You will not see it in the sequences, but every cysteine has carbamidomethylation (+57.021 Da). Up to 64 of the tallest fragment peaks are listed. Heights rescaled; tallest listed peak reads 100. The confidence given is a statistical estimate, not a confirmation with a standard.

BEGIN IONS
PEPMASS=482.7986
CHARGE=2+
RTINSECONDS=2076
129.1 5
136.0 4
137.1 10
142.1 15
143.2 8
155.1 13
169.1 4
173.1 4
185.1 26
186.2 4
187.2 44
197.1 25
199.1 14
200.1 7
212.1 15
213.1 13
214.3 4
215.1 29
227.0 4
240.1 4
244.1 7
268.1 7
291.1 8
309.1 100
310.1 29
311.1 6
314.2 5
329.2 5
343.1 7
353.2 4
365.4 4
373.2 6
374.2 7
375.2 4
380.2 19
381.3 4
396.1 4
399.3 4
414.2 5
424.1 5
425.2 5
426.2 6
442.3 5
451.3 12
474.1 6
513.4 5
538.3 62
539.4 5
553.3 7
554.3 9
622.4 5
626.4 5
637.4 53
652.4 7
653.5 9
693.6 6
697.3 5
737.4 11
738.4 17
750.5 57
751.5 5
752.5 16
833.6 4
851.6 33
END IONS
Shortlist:
1. ITLVSAAPGK[Label:13C(6)15N(2)] [99%]
PTMs: a heavy SILAC label on K10
Formula: C37[13C]6H77N9[15N]2O13
Error: -1.8 ppm
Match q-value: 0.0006
Observed mass: 963.583 Da
Order not shown by the fragments: none
Interpreted peaks:
y3: 309.1
y6: 538.3
y8: 750.5
y7: 637.4
a2: 187.2
y9: 851.6
b2: 215.1
b2-H2O: 197.1
y4: 380.2
y2: 212.1
y1: 155.1
y5: 451.3
y1-H2O: 137.1
y3-H2O: 291.1
y6 13C: 539.4
y8 13C: 751.5
y4 13C: 381.3
a4: 399.3
y9-H2O: 833.6

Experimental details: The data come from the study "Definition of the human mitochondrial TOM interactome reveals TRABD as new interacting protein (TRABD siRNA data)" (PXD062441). The sample under study is from Homo sapiens. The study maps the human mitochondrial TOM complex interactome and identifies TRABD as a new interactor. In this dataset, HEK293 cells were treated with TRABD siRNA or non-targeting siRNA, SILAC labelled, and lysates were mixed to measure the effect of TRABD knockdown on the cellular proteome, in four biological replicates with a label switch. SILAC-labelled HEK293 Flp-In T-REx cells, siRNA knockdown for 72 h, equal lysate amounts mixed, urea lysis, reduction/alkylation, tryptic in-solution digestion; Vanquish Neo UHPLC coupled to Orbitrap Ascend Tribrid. The sample: strain: HEK293 Flp-In T-REx; material: whole cell lysate; medium: SILAC DMEM high glucose with 10% dialyzed FBS; time: 72 h after siRNA transfection; silac mix: TRABD siRNA versus non-targeting siRNA. Protease for the digest: trypsin. Instrument: Orbitrap Ascend; fragmentation: HCD. The fragment scans are low resolution (about ±0.5 m/z).